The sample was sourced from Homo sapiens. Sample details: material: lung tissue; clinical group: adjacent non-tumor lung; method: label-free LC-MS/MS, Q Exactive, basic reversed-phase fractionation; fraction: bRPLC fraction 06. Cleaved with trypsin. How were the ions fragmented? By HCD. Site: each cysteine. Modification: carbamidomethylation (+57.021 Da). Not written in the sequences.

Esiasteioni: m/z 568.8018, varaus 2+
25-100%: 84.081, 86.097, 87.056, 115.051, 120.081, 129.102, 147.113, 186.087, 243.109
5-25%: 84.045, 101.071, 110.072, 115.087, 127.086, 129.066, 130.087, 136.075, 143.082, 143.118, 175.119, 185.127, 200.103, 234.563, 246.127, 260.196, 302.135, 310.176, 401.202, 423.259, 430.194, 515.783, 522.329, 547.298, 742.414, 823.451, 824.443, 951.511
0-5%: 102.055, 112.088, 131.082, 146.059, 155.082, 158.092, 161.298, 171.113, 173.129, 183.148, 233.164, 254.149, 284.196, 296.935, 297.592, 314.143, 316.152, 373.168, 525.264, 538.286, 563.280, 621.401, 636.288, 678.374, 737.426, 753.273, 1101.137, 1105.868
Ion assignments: y1 +K 147.113; y2 +Y 310.176; y3 +L 423.259; y4 +V 522.329; y5 +V 621.401; y7 +SD 823.451; y9 +GA 951.511; b1 +(+43.01)-A 115.051; b2 +A 186.087; b3 +G 243.109; b4 +A 314.143; y1-H2O 129.102; y1-NH3 130.087; a1 87.056; a2 158.092; AG-CO internal 101.071; AG internal 129.066; AGA internal 200.103; SDV internal 302.135; SDVV internal 401.202; imm(K-NH3) 84.081; imm(L/I) 86.097; imm(Y) 136.075
Possible identities: {"(+43.01)-AAGASDVVLYK": "confident"}
Mods: carbamylation on the N-terminus; Elemental formula: C50H81N13O17; Calculated mass: 1135.5873 Da; Source protein: Phenylalanine--tRNA ligase beta subunit (FARSB, Q9NSD9); Residues: 54-64; Protein's organism: Homo sapiens